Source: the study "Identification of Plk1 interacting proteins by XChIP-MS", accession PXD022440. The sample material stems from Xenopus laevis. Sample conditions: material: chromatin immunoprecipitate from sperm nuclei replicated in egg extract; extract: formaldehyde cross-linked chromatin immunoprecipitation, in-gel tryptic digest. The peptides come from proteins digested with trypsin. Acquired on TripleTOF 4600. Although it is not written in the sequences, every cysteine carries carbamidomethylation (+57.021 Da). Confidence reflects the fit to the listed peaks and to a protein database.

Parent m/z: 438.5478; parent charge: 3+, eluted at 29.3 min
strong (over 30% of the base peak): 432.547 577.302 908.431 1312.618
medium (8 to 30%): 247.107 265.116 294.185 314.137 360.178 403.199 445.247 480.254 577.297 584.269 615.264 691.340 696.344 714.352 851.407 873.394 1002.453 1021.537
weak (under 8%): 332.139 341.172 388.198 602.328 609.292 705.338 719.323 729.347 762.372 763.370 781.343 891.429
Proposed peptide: EYIGHHPGEFK (almost certain, 99%)
Modifications: none
Bonds covered: 8 of 10
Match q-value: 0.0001
Residues whose order the peaks leave open: E1-Y2, G8-E9
Peaks accounted for:
a2+: 265.116
y2+: 294.185
parent-H2O+++: 432.547
y4+: 480.254
y5+: 577.297
b10++: 584.269
y6-H2O+: 696.344
y6+: 714.352
b6-H2O+: 719.323
y7+: 851.407
b8-H2O+: 873.394
y8+: 908.431
b9-H2O+: 1002.453
y9+: 1021.537